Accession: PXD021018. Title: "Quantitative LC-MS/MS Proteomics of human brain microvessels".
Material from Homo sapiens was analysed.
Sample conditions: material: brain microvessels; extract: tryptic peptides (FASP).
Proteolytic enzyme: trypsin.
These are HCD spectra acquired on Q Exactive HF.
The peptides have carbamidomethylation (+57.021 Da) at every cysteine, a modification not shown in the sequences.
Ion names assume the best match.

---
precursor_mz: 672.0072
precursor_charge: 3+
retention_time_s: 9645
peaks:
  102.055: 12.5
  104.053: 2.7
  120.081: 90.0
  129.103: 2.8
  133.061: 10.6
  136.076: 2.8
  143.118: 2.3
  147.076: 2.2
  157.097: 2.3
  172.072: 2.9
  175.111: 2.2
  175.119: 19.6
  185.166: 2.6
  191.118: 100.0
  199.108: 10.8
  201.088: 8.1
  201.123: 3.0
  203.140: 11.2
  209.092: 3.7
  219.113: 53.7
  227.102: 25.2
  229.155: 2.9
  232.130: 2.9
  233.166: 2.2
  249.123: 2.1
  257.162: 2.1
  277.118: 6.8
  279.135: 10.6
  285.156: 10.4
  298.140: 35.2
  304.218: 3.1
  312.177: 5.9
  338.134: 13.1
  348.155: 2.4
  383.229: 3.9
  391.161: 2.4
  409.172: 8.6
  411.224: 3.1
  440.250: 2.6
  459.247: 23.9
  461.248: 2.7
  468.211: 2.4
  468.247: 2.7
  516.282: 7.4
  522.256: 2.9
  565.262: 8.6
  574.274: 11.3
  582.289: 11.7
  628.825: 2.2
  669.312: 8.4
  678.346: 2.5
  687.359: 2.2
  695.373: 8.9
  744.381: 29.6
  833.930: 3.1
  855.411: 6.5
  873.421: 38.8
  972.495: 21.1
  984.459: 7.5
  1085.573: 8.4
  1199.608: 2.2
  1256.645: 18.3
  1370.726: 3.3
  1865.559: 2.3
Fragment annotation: a2 = 191.118 | immonium F = 120.081 | b2 = 219.113 | y7 = 873.421 | internal PEA = 298.140 | y6 = 744.381 | internal EP = 227.102 | y3 = 459.247 | y8 = 972.495 | y1 = 175.119 | y11 = 1256.645 | immonium E = 102.055 | internal PEALGN = 582.289 | y4 = 574.274 | internal EP-CO = 199.108 | internal LGN = 285.156 | y9 = 1085.573 | internal EA = 201.088 | internal FE = 277.118 | y7-H2O = 855.411 | y2 = 312.177 | internal EP-H2O = 209.092 | internal PEAL = 411.224 | y15²⁺ = 833.930 | internal GN = 172.072 | internal PEALG = 468.247 | b3 = 348.155 | y11²⁺ = 628.825 | y10 = 1199.608 | y5 = 687.359 | internal FE-CO = 249.123
Best match: AFEPEALGNLVEGLDFHR
P(correct): 99%
Molecular formula: C91H136N24O28
Mass error: +2.1 ppm
Species: Homo sapiens
Measured neutral mass: 2013.000 Da